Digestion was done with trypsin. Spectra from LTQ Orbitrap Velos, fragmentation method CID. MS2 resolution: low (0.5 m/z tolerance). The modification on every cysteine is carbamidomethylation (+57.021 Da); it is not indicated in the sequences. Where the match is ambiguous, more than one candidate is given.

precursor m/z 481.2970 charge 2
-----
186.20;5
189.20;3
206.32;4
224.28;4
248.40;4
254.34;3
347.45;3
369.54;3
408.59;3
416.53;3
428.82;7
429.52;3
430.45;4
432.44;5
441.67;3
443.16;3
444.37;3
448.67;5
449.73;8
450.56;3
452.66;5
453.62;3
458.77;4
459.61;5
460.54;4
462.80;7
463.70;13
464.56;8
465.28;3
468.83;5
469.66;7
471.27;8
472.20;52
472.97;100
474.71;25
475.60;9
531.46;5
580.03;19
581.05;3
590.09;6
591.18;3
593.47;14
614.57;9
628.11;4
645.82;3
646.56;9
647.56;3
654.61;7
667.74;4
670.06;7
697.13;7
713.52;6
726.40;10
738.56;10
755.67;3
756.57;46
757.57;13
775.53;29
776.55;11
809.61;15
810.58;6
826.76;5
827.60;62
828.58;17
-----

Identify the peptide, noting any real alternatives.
{"K(+6.02)AYGQALAK(+6.02)": 0.95}

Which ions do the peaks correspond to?
  189.20 b2-NH3
  224.28 y2
  472.20 parent-H2O^2
  593.47 y6
  738.56 b7
  756.57 y7
  757.57 y7 13C
  809.61 b8
  827.60 y8
  828.58 y8 13C

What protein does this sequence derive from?
Transketolase (TKT, P29401), residues 319 to 327.

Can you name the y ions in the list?
y2, y6, y7 and y8.

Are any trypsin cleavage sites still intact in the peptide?
The peptide contains none.